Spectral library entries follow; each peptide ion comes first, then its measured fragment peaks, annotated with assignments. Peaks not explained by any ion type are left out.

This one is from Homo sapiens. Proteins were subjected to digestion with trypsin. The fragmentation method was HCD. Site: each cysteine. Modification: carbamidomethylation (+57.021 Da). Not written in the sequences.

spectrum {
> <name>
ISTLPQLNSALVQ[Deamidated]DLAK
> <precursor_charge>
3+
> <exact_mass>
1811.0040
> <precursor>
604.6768
ProductMz height annotation
129.103 10 y1-H2O
130.087 6 y1-NH3
147.113 13 y1
173.129 24 a2
183.113 11 b2-H2O
184.072 3 int NS-H2O
185.166 13 int LV-CO
187.145 13 int TL-CO
197.129 12 int TL-H2O
198.123 3 int PQ-CO
201.124 29 b2
202.084 3 int NS
213.161 3 int LV
215.140 4 int TL
218.150 15 y2
226.119 62 int PQ
228.135 6 int LN
229.118 5 int VQ[Deamidated]
273.120 4 int NSA
284.161 83 b3-H2O
302.172 18 b3
331.235 17 y3
339.204 21 int LPQ
387.262 16 a4
397.245 32 b4-H2O
415.254 21 b4
446.265 25 y4
453.247 22 int PQLN
457.231 4 int LVQ[Deamidated]D
540.281 17 int PQLNS
557.296 12 y5-H2O
575.306 76 y5
622.359 4 b6-H2O
640.365 19 b6
674.374 100 y6
690.385 13 y13-H2O^2
699.393 17 y13^2
787.457 89 y7
858.495 31 y8
936.525 4 b9-H2O
945.531 27 y9
1007.556 4 b10-H2O
1025.567 4 b10
1041.568 4 y10-H2O
1059.574 17 y10
}
Confidence in the match: 99%

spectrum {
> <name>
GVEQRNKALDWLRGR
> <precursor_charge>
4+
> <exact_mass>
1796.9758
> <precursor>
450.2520
ProductMz height annotation
112.087 3 immonium R-NH3
129.102 68 a2
157.097 8 b2
157.133 4 int AL-CO
158.091 2 y1-NH3
159.092 8 immonium W
175.119 9 y1
185.129 2 int AL
201.123 12 int VE-CO
229.118 4 int VE
232.141 6 y2
335.693 5 y5-NH3^2
344.206 100 y5^2
371.215 6 y3-NH3
393.208 2 y6-NH3^2
401.720 6 y6^2
414.209 2 int EQR
433.731 2 b8-NH3^2
458.263 15 y7^2
462.270 3 y11^3
484.300 8 y4-NH3
493.780 20 y8^2
501.329 2 y4
504.955 29 y12^3
541.966 17 b14^3
542.297 25 b14^3 13C
547.970 46 y13^3
557.828 3 y9^2
614.849 3 y10^2
656.347 6 a6
670.379 7 y5-NH3
684.342 2 b6
687.406 2 y5
785.405 4 y6-NH3
898.492 1 y7-NH3
}
Confidence in the match: 99%